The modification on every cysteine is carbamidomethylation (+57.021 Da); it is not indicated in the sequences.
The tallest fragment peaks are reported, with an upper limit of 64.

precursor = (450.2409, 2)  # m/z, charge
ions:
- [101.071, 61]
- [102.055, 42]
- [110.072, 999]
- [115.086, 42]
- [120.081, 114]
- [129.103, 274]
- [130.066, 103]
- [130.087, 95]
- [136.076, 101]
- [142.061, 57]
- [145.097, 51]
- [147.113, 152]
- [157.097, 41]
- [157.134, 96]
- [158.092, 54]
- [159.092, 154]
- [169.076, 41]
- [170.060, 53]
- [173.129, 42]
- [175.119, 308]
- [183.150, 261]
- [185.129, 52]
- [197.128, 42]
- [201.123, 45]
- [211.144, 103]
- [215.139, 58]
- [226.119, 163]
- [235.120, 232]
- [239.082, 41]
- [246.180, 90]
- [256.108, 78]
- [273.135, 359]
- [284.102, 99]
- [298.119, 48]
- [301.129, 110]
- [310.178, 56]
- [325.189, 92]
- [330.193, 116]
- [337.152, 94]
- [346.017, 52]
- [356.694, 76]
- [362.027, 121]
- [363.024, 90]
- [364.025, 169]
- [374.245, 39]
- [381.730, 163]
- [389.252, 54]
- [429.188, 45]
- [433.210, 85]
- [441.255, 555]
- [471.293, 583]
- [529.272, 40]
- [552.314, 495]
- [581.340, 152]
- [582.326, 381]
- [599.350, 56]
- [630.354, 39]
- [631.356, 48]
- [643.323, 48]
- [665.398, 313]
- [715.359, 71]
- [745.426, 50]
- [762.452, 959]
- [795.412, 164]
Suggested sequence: NWQPQVK
Reliability: 99%
Theoretical neutral mass: 898.4661 Da | Mass error: +1.3 ppm | Intensity explained: 26% | Backbone bonds with an ion: 5 of 6 | Protein: Anti-sigma B factor antagonist, putative (VC_2516, Q9KP60) | Residues: 34-40 | Neutral mass: 898.467 Da
Peak labels: 147.113 -> y1 | 246.180 -> y2 | 374.245 -> y3 | 471.293 -> y4 | 599.350 -> y5 | 301.129 -> b2 | 429.188 -> b3 | 129.103 -> y1-H2O | 130.087 -> y1-NH3 | 582.326 -> y5-NH3 | 284.102 -> b2-NH3 | 273.135 -> a2 | 325.189 -> internal-PQV | 101.071 -> Imm-Q | 159.092 -> Imm-W
Probable co-eluting peptide: HPIYTIR (2+), giving 175.119 -> y1 | 235.120 -> b2 | 389.252 -> y3 | 552.314 -> y4 | 665.398 -> y5 | 762.452 -> y6

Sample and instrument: The sample was sourced from Vibrio cholerae O1 biovar El Tor str. N16961. Recorded for this sample: strain: N16961; material: membrane fraction; fraction: gel band 10. Enzyme used for proteolysis: trypsin. The instrument used was Orbitrap Fusion Lumos.